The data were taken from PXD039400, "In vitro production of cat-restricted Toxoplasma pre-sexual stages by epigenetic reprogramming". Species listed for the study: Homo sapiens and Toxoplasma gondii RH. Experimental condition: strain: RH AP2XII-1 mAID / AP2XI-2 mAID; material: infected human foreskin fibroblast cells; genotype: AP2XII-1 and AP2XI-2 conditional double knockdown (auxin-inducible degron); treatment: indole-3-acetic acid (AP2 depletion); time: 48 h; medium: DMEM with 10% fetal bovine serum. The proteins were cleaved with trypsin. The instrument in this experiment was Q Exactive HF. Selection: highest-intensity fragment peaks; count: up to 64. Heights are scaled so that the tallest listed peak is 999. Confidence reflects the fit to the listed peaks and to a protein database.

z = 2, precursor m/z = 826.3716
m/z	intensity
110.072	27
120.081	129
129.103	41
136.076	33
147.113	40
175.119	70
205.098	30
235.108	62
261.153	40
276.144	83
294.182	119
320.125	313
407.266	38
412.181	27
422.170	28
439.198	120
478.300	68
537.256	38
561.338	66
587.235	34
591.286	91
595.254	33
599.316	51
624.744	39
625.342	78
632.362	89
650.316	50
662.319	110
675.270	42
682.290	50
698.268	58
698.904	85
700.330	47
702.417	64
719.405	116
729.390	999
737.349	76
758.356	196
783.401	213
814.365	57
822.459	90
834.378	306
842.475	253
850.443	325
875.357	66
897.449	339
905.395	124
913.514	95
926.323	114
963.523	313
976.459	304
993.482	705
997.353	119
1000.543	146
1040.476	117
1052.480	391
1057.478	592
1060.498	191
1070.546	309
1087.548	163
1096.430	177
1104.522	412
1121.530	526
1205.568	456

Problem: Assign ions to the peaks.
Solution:
m/z 147.113: y(1) +K
m/z 294.182: y(2) +F
m/z 407.266: y(3) +L
m/z 478.300: y(4) +A
m/z 625.342: y(5) +M(+15.99)
m/z 783.401: y(7) +SA
m/z 897.449: y(8) +N
m/z 1057.478: y(9) +C(+57.02)
m/z 205.098: b(2) +FG
m/z 320.125: b(3) +D
m/z 595.254: b(5) +FQ
m/z 129.103: y(1)-18
m/z 561.338: y(5)-64
m/z 993.482: y(9)-64
m/z 120.081: imm(F)

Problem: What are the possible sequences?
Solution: FGDFQC(+57.02)NSAM(+15.99)ALFK
Certainty: 0.99
Runners-up: none

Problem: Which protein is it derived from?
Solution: arginine--tRNA ligase (BN1205_008800, A0A0F7UU48, Toxoplasma gondii), residues 34 to 47 (other genes whose proteins hold it: 1).

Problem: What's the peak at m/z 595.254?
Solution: m/z 595.254 is identified as b(5), representing the first 5 residues (FGDFQ), charge 1+.

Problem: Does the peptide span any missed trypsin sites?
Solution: No.